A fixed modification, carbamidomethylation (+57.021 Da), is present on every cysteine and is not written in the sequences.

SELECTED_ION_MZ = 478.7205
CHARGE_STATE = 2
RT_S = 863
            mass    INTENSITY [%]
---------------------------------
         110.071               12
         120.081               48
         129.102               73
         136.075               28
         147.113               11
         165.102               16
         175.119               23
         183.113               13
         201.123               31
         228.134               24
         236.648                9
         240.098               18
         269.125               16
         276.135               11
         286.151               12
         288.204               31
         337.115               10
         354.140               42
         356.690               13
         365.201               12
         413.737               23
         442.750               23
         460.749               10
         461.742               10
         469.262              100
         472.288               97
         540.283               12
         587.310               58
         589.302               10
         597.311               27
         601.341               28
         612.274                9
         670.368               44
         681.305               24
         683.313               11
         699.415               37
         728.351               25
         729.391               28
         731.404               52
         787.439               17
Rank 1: FQAATMCK
Confidence in the match: 90%
Competing matches: none found
Elemental formula: C40H65N11O12S2 | Theoretical neutral mass: 955.4256 Da | Explained intensity: 15% | Protein match: DCN1-like protein 3 (Dcun1d3, Q8K0V2) | Position in protein: 134-141 | Protein's organism: Mus musculus | Residues whose order the peaks leave open: F1-Q2, A3-C7
Peak assignments: 120.081 [F immonium] | 129.102 [y1-H2O] | 147.113 [y1] | 276.135 [b2] | 681.305 [y6]

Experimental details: Sample source (organism): Mus musculus. Proteins were cut into peptides with trypsin. Instrument = Orbitrap Exploris 480; fragmentation = HCD.